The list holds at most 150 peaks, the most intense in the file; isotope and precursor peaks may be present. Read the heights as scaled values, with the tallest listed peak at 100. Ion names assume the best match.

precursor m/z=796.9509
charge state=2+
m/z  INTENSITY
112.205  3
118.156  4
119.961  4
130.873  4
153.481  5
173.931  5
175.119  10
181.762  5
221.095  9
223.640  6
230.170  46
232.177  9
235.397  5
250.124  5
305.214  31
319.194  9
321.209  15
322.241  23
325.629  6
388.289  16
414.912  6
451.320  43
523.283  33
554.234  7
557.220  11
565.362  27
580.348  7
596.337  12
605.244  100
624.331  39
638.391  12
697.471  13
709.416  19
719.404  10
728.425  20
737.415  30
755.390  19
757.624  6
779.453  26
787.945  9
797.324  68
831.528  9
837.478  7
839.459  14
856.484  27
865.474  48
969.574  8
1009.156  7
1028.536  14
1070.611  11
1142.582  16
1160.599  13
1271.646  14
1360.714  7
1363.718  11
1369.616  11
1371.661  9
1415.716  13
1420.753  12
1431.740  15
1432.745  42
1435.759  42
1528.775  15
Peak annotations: whole tag (305.214), y1 (451.320), b1 (523.283), y2 (565.362), a2 (596.337), b2 (624.331), a3 (709.416), b3-H2O (719.404), y3 (728.425), b3 (737.415), p-H2O^2 (787.945), a4 (837.478), y4-NH3 (839.459), y4 (856.484), b4 (865.474), y5 (969.574), b5 (1028.536), y6 (1070.611), b6 (1142.582)
Assignment: (tmtpro)-W(diox)TIQYNK(tmtpro) - 0.90
PTMs: a TMTpro tag on the N-terminus, dioxidation on W1 and a TMTpro tag on K7 | Calculated mass: 1591.8855 Da | Mass error: +1.1 ppm | Intensity explained: 38% | Species: Mus musculus | Precursor neutral mass: 1591.887 Da | Stretches of unproven order: none

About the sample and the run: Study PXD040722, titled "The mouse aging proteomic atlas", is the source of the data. The sample was taken from Mus musculus. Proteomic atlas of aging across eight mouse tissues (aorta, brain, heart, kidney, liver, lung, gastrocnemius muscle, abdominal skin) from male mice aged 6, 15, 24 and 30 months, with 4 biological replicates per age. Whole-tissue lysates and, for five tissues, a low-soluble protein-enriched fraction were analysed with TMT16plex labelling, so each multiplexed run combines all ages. Sample details: strain: C57BL/6J; genotype: wild type; mixed in run: ages 6, 15, 24 and 30 months. Cleaved with trypsin. Measured on Orbitrap Fusion Lumos.